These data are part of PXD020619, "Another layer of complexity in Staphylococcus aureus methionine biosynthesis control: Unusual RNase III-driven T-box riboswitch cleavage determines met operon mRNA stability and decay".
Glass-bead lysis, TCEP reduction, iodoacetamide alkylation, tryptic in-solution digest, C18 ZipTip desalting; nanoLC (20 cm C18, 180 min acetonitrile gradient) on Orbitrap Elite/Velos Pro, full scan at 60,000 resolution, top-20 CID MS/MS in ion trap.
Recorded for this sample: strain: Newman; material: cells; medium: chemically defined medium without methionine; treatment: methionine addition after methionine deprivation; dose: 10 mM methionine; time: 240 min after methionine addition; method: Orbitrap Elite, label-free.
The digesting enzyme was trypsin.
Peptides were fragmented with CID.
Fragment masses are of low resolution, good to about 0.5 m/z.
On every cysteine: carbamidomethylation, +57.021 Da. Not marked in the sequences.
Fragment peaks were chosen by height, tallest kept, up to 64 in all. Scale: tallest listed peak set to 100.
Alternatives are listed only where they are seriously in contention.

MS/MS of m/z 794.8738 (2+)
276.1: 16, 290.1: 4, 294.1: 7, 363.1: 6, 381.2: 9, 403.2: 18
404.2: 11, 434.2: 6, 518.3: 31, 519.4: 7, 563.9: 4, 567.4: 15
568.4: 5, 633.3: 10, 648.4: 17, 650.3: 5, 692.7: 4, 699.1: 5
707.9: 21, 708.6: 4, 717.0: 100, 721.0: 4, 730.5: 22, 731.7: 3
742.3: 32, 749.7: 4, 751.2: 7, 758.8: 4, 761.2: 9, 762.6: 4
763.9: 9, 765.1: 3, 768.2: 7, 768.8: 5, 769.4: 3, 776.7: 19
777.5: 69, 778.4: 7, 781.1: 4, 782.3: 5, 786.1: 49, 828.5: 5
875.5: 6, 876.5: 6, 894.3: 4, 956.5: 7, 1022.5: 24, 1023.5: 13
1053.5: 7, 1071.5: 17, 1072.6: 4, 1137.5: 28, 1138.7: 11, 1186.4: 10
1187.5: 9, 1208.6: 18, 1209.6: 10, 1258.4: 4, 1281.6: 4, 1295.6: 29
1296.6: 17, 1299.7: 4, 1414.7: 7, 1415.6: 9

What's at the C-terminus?
Arginine (R)

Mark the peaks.
290.1	y2
403.2	y3
518.3	y4
633.3	y5
875.5	y7
1022.5	y8
1137.5	y9
1208.6	y10
1295.6	y11
648.4	y11 2+
717.0	y12 2+
294.1	b3
381.2	b4
567.4	b6
828.5	b8
956.5	b9
1071.5	b10
1186.4	b11
1299.7	b12
1415.6	y12-NH3
276.1	b3-H2O
363.1	b4-H2O
434.2	b5-H2O
1053.5	b10-H2O
1281.6	b12-H2O
707.9	b13 2+ or y12-H2O 2+
786.1	precursor-H2O 2+
519.4	y4 M+1
568.4	b6 M+1
1023.5	y8 M+1
1072.6	b10 M+1
1138.7	y9 M+1
1187.5	b11 M+1
1209.6	y10 M+1
1296.6	y11 M+1

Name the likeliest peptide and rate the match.
GVHSADFNKDDIDR
Confidence in the match: secure

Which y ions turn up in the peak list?
y2, y3, y4, y5, y7, y8, y9, y10, y11 and y12.

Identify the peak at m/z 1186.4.
m/z: 1186.4 | Ion: b11 | Description: the first 11 residues (GVHSADFNKDD), charge 1+

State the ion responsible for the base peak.
Assignment for m/z 717.0: y12 2+, i.e. the last 12 residues (HSADFNKDDIDR), charge 2+.

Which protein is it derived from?
tRNA pseudouridine synthase B (truB, A6QGH0), residues 91 to 104.